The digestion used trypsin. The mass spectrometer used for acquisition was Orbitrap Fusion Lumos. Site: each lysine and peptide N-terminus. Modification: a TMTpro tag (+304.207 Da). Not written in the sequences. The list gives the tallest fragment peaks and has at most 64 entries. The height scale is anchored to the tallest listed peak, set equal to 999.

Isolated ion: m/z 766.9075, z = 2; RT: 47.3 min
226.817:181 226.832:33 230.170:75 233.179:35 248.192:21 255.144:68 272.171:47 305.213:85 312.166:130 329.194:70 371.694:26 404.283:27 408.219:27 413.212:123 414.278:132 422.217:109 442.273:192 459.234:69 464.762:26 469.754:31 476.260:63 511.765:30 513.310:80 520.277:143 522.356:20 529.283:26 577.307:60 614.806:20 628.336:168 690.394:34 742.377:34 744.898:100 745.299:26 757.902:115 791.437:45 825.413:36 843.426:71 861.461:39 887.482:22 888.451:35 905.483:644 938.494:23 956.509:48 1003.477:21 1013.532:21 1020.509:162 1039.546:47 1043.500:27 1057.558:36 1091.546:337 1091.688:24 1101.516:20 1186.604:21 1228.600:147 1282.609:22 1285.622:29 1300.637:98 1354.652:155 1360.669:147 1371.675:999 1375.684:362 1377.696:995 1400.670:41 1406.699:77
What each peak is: 272.171 (y2 +PR); 329.194 (y3 +G); 476.260 (y4 +F); 577.307 (y5 +T); 690.394 (y6 +L); 791.437 (y7 +T); 905.483 (y8 +N); 1020.509 (y9 +D); 1091.546 (y10 +A); 442.273 (b1 +H); 513.310 (b2 +A); 628.336 (b3 +D); 742.377 (b4 +N); 843.426 (b5 +T); 422.217 (b5 2+); 956.509 (b6 +L); 1057.558 (b7 +T); 529.283 (b7 2+); 255.144 (y2-NH3); 312.166 (y3-NH3); 459.234 (y4-NH3); 888.451 (y8-NH3); 1003.477 (y9-NH3); 825.413 (b5-H2O); 413.212 (b5-H2O 2+); 938.494 (b6-H2O); 469.754 (b6-H2O 2+); 1039.546 (b7-H2O); 520.277 (b7-H2O 2+); 414.278 (a1); 757.902 (parent-H2O 2+); 305.213 (tag ion)
Ranked matches:
* HADNTLTFGPR (0.99)
Molecular formula: C61[13C]7H106N18[15N]2O20
Monoisotopic mass: 1531.8068 Da
Error: -4.1 ppm
Explained intensity: 46%
Bond coverage: 9 of 10
Order not fixed by the main ion series: P10-R11